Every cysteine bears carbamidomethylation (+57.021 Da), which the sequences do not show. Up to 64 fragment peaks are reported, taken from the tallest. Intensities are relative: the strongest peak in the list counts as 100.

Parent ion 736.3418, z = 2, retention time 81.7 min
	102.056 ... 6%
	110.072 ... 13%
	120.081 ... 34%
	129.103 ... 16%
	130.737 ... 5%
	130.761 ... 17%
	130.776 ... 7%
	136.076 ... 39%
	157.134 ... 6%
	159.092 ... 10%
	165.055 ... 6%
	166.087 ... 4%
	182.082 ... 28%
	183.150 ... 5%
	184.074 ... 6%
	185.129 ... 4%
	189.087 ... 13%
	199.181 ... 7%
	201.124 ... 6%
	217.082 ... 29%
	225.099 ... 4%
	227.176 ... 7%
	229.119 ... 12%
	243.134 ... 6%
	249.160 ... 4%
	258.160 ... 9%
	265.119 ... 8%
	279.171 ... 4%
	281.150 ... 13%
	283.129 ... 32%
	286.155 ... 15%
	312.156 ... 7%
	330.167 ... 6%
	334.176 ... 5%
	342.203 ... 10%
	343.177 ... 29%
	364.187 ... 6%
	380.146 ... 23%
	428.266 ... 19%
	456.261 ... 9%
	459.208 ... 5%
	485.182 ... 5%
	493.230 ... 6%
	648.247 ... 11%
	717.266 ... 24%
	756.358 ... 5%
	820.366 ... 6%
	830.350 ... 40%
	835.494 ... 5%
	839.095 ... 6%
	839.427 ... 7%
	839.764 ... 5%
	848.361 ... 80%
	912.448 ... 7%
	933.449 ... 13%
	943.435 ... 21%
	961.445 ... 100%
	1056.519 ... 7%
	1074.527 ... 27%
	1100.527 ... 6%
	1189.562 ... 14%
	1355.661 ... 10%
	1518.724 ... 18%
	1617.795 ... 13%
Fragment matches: 182.082 y1 | 283.129 y2 | 225.099 b2 | 485.182 b4 | 648.247 b5 | 848.361 b7 | 961.445 b8 | 1074.527 b9 | 1189.562 b10 | 265.119 y2-H2O | 380.146 y3-H2O | 493.230 y4-H2O | 1100.527 y9-H2O | 717.266 b6-H2O | 830.350 b7-H2O | 943.435 b8-H2O | 1056.519 b9-H2O | 820.366 a7 | 933.449 a8 | 189.087 SE-CO internal | 199.181 LL-CO internal | 201.124 SL internal | 217.082 SE internal | 227.176 LL internal | 229.119 ID internal | 312.156 IDT-H2O internal | 330.167 IDT internal | 342.203 LID internal | 364.187 YSL internal | 102.056 imm E | 110.072 imm H | 136.076 imm Y
What it could be:
1. HSEMYSLLIDTY: near certain
Elemental formula: C66H98N14O22S
Monoisotopic mass: 1470.6701 Da
Intensity explained: 66%
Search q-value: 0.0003
Stretches of unproven order: H1-S2, E3-M4, S6-L7

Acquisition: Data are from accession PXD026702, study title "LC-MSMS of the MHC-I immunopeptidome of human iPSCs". The sample originates from Homo sapiens. The study profiles MHC class I-presented peptides of human induced pluripotent stem cells to find pluripotency-associated peptides that could serve as shared tumor-specific antigens. Three iPSC lines were analysed either untreated or after interferon gamma treatment to raise MHC-I levels, each in two technical injections. The spectra come from peptides that were not subjected to protease digestion. Instrument | Q Exactive HF.